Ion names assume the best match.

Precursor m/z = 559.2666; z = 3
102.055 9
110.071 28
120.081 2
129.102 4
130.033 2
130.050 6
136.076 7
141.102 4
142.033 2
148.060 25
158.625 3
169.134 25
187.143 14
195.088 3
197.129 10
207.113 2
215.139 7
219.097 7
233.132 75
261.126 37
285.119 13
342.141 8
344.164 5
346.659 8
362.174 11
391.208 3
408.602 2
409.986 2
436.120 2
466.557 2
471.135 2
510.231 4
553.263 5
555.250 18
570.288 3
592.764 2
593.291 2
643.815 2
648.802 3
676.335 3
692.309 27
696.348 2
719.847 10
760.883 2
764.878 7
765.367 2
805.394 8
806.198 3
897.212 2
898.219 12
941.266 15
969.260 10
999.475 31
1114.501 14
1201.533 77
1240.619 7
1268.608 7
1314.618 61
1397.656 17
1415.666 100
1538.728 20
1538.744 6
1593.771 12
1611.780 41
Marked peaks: y(1) at 148.060, y(2) at 285.119, y(3) at 342.141, y(6) at 555.250, y(7) at 692.309, y(7)^2 at 346.659, y(8) at 805.394, y(10) at 999.475, y(11) at 1114.501, y(12) at 1201.533, y(13) at 1314.618, y(14) at 1415.666, b(2) at 261.126, b(3) at 362.174, y(1)-H2O at 130.050, y(13)-H2O^2 at 648.802, y(14)-H2O at 1397.656, b(2)-CH4SO at 197.129, b(3)-H2O at 344.164, a(2) at 233.132, precursor-H2O^3 at 553.263, int. LT-CO at 187.143, int. GH at 195.088, int. LT at 215.139, immonium E at 102.055, immonium H at 110.071
Sequence: M(ox)LTLSDGHLHGGVGHE (confidence 99%)
PTMs: oxidation on M1 | Neutral mass: 1674.778 Da

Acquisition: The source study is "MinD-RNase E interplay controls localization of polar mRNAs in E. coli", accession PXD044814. In terms of species, the sample is from Escherichia coli. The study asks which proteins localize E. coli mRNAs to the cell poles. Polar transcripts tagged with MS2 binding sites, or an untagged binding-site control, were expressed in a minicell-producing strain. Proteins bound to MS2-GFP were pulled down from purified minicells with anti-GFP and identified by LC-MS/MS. Protease used: trypsin. Instrument of acquisition: Q Exactive Plus. The peak lists were processed by MaxQuant, which moves fragments of known charge to their 1+ m/z.